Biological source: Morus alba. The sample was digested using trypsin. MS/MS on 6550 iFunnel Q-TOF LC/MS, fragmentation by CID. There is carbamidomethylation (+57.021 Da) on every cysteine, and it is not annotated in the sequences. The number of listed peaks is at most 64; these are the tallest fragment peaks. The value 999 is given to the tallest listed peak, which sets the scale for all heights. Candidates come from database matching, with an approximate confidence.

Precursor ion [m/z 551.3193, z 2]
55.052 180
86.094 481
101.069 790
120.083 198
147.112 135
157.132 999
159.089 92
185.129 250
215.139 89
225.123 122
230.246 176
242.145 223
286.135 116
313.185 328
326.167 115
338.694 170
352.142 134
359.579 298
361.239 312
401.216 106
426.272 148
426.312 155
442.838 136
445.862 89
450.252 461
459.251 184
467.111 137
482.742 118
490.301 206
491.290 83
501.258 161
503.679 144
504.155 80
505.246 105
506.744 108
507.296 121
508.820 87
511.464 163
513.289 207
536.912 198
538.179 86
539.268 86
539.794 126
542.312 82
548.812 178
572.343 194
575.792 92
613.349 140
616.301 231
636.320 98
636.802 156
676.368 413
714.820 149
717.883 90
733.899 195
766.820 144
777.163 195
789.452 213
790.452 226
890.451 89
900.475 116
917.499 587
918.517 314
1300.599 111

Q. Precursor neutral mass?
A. 1100.624 Da = 2 × (m/z − 1.00728).

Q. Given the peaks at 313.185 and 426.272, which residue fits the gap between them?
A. A gap of 113.087 fits leucine or isoleucine (L/I), residue mass 113.084.

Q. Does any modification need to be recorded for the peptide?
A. Negative.

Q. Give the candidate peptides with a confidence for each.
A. ALQLWETLK
Conf.: secure

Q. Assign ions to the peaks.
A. a2 at 157.132; imm Q at 101.069; y7 at 917.499; imm L/I at 86.094; y7-H2O^2 at 450.252; y5 at 676.368; b3 at 313.185; y3 at 361.239; b2 at 185.129; y6 at 789.452; y7^2 at 459.251; b4 at 426.272; y1 at 147.112; y8-NH3^2 at 507.296; y7-NH3 at 900.475; imm W at 159.089; precursor-H2O^2 at 542.312

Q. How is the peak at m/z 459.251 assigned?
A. m/z 459.251 represents y7^2, namely the last 7 residues (QLWETLK), charge 2+.